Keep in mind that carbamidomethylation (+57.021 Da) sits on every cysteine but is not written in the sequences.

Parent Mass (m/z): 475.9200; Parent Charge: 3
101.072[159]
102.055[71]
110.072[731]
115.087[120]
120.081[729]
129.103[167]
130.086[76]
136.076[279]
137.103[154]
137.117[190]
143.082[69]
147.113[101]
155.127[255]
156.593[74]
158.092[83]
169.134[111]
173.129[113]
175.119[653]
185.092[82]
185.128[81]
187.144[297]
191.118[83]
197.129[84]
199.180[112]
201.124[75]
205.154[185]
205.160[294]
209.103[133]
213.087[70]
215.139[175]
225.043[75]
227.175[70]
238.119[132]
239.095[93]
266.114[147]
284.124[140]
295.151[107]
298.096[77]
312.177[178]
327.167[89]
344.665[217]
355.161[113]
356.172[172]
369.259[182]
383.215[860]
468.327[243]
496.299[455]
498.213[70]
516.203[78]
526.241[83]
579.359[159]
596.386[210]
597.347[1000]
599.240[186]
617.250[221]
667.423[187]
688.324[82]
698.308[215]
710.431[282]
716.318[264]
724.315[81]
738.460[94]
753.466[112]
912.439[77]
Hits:
1. FAHCTVITIAHR (70%)
2. FAHCTVLTIAHR (30%)
The I/L forms fit the peaks equally well.
Annotation for the first candidate: imm H (110.072); imm F (120.081); y2++ (156.593); y1-NH3 (158.092); TV-CO internal (173.129); y1 (175.119); IA internal (185.128); IT-CO internal (187.144); a2 (191.118); IT-H2O internal (197.129); TV internal (201.124); AH internal (209.103); IT internal (215.139); y2-NH3 (295.151); HC internal (298.096); y2 (312.177); b3 (356.172); y3 (383.215); y4 (496.299); HCTV internal (498.213); b4 (516.203); y5 (597.347); b5-H2O (599.240); b5 (617.250); a6 (688.324); b6-H2O (698.308); y6 (710.431); b6 (716.318); b8-H2O (912.439)

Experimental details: The sample was prepared from Homo sapiens. Recorded for this sample: strain: HEK293; material: cells; method: SILAC labelling; fraction: 10. The protein sample was treated with trypsin for digestion. Fragmentation mode: HCD.